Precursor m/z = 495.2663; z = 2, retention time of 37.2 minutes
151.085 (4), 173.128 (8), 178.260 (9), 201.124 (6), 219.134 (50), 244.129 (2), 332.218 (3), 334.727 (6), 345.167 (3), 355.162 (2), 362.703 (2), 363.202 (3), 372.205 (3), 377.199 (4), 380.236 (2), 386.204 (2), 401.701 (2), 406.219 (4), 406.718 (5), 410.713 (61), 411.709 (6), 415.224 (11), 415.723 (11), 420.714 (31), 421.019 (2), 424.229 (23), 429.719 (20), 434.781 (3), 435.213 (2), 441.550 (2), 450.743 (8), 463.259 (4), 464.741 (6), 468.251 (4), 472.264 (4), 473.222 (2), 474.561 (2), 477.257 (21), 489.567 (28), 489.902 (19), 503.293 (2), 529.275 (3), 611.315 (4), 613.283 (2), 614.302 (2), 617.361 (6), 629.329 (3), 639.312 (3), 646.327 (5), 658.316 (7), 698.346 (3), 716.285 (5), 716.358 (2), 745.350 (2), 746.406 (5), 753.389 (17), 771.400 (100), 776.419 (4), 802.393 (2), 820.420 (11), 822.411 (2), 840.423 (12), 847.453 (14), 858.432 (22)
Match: AATEREISL - confident, 99%
Molecular formula: C41H72N12O16 | Theoretical neutral mass: 988.5189 Da | Intensity explained: 57% | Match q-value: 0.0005 | Source protein: Butyrophilin subfamily 3 member A2 (BTN3A2, P78410) | Location: 296-304 | Species: Homo sapiens | Precursor neutral mass: 988.518 Da | Residues the ladder does not order: none
Peak assignments:
ion	m/z
y2-H2O	201.124
y2	219.134
b3	244.129
y3	332.218
b4-H2O	355.162
b7-H2O++	377.199
b7++	386.204
y7-H2O++	415.224
y7-H2O++ isotope	415.723
b8-H2O++	420.714
y7++	424.229
b8++	429.719
y8-H2O++	450.743
b5	529.275
y5	617.361
b6	658.316
y6	746.406
b7-H2O	753.389
b7	771.400
b8-H2O	840.423
y7	847.453
b8	858.432

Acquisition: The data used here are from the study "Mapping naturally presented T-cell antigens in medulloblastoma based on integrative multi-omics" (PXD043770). Material from Homo sapiens was analysed. The sample: material: brain tumor tissue; clinical group: medulloblastoma; extract: HLA class I immunoprecipitation (W6/32). Measurement was carried out with no protease digestion. Tandem mass spectra were obtained on Orbitrap Fusion Lumos by means of CID fragmentation.